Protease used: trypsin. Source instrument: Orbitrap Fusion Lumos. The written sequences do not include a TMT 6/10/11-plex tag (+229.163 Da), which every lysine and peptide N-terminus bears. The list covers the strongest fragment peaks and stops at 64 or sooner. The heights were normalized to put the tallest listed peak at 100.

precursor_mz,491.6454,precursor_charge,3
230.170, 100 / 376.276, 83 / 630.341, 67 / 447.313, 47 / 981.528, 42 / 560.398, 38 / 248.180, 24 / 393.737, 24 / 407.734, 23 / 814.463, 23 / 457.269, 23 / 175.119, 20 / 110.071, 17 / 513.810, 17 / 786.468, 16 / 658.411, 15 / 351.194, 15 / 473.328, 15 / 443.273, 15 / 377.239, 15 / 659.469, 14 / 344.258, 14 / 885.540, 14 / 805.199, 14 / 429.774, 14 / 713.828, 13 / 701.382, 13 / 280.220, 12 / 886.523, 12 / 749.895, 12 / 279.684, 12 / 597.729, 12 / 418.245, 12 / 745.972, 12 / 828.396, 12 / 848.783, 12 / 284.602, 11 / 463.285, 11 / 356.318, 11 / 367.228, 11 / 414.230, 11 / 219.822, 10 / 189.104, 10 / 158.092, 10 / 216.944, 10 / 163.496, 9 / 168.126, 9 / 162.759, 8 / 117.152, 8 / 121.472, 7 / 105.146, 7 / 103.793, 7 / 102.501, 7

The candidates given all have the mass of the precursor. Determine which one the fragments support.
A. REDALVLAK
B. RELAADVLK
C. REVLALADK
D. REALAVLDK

Which one? A, REDALVLAK. The number of matched b and y ions is 11 for A, 1 for B, 1 for C and 1 for D.

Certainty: 0.99
Annotated peaks: intact tag (230.170), b4^2 (351.194), y1 (376.276), b5^2 (407.734), y2 (447.313), b6^2 (457.269), b7^2 (513.810), y3 (560.398), b3 (630.341), y4 (659.469), b4 (701.382), a5 (786.468), b5 (814.463)